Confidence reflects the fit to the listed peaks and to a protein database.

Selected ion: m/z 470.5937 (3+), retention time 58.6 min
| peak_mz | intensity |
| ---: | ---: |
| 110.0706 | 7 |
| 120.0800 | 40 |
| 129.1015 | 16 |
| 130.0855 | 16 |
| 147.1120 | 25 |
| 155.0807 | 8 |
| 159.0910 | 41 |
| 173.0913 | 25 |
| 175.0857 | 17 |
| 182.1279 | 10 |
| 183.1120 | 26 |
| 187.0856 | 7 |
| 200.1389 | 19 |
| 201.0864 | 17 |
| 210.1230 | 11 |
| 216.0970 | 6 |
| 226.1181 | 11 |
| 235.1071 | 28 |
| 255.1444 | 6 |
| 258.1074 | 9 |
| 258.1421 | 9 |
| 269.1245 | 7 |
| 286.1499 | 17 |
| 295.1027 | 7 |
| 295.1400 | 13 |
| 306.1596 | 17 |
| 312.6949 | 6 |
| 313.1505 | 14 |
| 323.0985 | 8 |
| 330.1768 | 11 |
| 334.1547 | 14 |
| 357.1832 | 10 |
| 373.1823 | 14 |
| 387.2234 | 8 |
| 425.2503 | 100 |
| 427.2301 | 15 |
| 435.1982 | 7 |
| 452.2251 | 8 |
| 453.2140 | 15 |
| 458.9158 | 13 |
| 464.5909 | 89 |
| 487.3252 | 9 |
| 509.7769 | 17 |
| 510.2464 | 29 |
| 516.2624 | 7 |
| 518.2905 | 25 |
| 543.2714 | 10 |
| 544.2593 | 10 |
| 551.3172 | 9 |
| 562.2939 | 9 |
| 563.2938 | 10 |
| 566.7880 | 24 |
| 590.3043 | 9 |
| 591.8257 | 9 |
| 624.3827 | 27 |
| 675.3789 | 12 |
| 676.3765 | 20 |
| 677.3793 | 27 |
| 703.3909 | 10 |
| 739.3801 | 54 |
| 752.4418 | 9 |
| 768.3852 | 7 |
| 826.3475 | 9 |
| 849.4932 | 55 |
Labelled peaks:
mz,ion
110.0706,Imm-H
120.0800,Imm-F
129.1015,y1-H2O
130.0855,y1-NH3
147.1120,y1
159.0910,Imm-W
200.1389,a2
210.1230,b2-H2O
226.1181,int(PQ)
306.1596,int(FW-CO)
312.6949,y5²⁺
334.1547,int(FW)
425.2503,y7²⁺
464.5909,precursor-H2O³⁺
487.3252,y4
509.7769,y8-NH3²⁺
510.2464,b8-H2O²⁺
518.2905,y8²⁺
543.2714,b4-H2O
544.2593,b4-NH3
566.7880,b9-H2O²⁺
590.3043,int(PQHNL)
591.8257,y9²⁺
624.3827,y5
703.3909,int(PQHNLL)
752.4418,y6
768.3852,b6-H2O
849.4932,y7
Peptide matches:
  QVFWPQHNLLK	0.99
Modified residues: none
Calculated monoisotopic mass: 1408.7616 Da
Precursor mass error: -1.6 ppm
Explained intensity: 57%
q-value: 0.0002
Observed mass: 1408.759 Da

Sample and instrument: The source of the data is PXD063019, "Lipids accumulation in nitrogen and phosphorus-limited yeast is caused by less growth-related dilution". Organisms in this study: Yarrowia lipolytica and Rhodotorula toruloides. Sample conditions: strain: IFO0880; material: cells; method: label-free data-dependent acquisition, Orbitrap Fusion Lumos. Peptides were generated by digestion with trypsin. Fragmentation = HCD.